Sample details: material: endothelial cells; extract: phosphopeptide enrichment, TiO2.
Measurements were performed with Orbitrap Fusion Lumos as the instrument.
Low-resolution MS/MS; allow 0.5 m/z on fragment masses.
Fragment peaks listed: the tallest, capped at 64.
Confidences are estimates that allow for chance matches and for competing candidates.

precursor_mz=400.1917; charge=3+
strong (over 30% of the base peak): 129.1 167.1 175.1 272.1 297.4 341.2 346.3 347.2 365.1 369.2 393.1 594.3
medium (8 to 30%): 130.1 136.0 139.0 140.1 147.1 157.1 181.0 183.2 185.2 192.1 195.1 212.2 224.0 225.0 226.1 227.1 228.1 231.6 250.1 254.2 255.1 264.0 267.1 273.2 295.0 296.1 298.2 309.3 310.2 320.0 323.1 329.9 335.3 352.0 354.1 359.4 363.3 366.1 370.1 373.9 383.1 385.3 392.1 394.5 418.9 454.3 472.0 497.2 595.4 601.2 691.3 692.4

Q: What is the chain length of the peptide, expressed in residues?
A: It contains 10 residues.

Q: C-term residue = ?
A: Arginine (R)

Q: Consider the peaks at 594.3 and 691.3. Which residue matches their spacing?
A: gap=97.0; residue=proline (P); residue mass=97.1

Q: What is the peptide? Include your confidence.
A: QDS[Phospho]PPPKPPR, 99%

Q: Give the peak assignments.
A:
  175.1 y1+
  272.1 y2+
  369.2 y3+
  497.2 y4+
  594.3 y5+
  691.3 y6+
  346.3 y6++
  226.1 b2-H2O+
  393.1 b3-H2O+
  254.2 y2-H2O+ or b5-H3PO4++
  370.1 y3+ 13C
  595.4 y5+ 13C
  692.4 y6+ 13C

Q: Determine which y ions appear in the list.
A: y1, y2, y3, y4, y5 and y6.

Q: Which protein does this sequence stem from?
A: Tyrosine-protein phosphatase non-receptor type 12 (Ptpn12, P35831), residues 329 to 338.

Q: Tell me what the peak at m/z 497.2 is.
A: At m/z 497.2 the ion is y4+, which denotes the last 4 residues (KPPR), charge 1+.